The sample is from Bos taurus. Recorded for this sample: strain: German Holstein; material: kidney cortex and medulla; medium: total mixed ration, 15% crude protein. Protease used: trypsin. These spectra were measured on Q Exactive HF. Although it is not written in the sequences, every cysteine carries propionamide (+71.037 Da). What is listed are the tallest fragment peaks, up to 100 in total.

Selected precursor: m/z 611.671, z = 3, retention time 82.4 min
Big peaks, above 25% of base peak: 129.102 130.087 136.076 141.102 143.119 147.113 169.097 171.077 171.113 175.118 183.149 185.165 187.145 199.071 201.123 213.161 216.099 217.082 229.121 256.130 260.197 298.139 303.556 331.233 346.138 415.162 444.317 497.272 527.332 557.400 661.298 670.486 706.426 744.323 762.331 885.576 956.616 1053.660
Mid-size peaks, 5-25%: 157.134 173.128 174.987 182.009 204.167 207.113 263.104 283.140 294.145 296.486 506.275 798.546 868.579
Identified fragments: y1 147.113, y2 260.197, y3 331.233, y4 444.317, y5 557.400, y6 670.486, y7 798.546, y8 885.576, y9 956.616, y10 1053.660, y10++ 527.332, b2 217.082, y1-H2O 129.102, y1-NH3 130.087, b2-H2O 199.071, b3-H2O 346.138, b7-H2O 762.331, int. PAS 256.130, int. PASQI 497.272
Rank 1: ESFSEVTPASQILLALK (prob. 0.99)
Calculated mass: 1831.9931 Da
Backbone bonds with an ion: 11 of 16
Taxon: Bos taurus
Neutral mass: 1831.991 Da
Order not shown by the fragments: E1-S2, F3-T7